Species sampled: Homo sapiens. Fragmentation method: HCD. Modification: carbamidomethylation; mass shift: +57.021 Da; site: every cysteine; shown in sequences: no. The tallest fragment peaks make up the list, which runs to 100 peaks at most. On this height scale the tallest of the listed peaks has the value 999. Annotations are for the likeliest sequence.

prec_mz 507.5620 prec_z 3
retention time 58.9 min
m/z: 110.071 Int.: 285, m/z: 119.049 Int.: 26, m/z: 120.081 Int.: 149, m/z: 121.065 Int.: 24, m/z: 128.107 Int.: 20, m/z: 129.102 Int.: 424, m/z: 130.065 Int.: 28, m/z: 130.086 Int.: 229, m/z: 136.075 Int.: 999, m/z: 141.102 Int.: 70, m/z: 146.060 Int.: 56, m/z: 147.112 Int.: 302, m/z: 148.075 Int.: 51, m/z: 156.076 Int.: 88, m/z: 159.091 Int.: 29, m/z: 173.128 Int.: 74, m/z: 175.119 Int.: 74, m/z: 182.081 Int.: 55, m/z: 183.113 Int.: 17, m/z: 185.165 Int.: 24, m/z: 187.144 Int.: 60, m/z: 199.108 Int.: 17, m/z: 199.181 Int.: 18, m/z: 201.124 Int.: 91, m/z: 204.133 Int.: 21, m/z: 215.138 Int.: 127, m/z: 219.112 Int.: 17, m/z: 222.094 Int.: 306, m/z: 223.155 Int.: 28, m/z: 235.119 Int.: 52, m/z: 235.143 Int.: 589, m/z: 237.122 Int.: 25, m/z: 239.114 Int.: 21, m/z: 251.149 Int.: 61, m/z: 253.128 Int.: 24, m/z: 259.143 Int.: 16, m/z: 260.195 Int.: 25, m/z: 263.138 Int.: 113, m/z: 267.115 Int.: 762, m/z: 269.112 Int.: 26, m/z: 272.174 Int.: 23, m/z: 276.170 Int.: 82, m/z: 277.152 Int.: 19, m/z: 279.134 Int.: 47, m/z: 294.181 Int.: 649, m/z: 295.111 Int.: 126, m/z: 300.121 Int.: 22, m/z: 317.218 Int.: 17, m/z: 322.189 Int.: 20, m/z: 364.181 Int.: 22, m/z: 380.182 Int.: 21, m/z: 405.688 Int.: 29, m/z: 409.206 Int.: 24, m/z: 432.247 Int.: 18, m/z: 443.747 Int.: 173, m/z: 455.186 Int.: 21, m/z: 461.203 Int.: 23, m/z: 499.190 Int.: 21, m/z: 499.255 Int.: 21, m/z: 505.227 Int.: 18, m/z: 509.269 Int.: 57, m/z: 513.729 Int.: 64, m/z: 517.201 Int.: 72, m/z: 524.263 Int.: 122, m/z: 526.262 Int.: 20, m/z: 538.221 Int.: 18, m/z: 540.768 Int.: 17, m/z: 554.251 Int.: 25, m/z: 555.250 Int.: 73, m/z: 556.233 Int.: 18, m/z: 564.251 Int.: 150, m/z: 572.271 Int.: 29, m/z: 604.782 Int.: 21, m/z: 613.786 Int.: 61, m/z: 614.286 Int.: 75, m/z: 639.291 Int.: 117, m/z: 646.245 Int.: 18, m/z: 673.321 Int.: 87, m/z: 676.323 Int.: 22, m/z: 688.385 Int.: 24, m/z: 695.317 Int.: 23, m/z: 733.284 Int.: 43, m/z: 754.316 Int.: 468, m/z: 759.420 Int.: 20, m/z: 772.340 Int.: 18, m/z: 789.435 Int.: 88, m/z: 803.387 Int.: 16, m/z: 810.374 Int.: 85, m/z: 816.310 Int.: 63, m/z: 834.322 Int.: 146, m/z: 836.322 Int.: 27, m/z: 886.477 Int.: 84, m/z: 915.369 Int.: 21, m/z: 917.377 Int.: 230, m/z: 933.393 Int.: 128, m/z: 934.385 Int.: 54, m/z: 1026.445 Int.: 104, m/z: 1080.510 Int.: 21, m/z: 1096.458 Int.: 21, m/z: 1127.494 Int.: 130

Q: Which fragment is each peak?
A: imm H = 110.071, imm F = 120.081, y1-H2O = 129.102, y1-NH3 = 130.086, imm Y = 136.075, y1 = 147.112, internal VT-CO = 173.128, internal VT-H2O = 183.113, internal VT = 201.124, internal YV-CO = 235.143, internal HT = 239.114, internal YV = 263.138, a2 = 267.115, y2-H2O = 276.170, y2-NH3 = 277.152, y2 = 294.181, b2 = 295.111, y6++ = 405.688, y3 = 409.206, internal TSEH = 455.186, y7-H2O++ = 461.203, y8++ = 513.729, internal HTYD = 517.201, y9++ = 564.251, y4 = 572.271, y10-H2O++ = 604.782, y10++ = 613.786, y10++ iso1 = 614.286, y5 = 673.321, y11++ = 695.317, y6 = 810.374, y8 = 1026.445, y9 = 1127.494

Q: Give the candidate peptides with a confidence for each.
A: MYVTSEHTYDFK
Conf.: 99%
Other possibilities: -

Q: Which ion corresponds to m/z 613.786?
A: The peak at m/z 613.786 belongs to y10++, i.e. the last 10 residues (VTSEHTYDFK), charge 2+.

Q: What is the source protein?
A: Ribonucleoside-diphosphate reductase large subunit (RRM1, P23921), residues 453 to 464.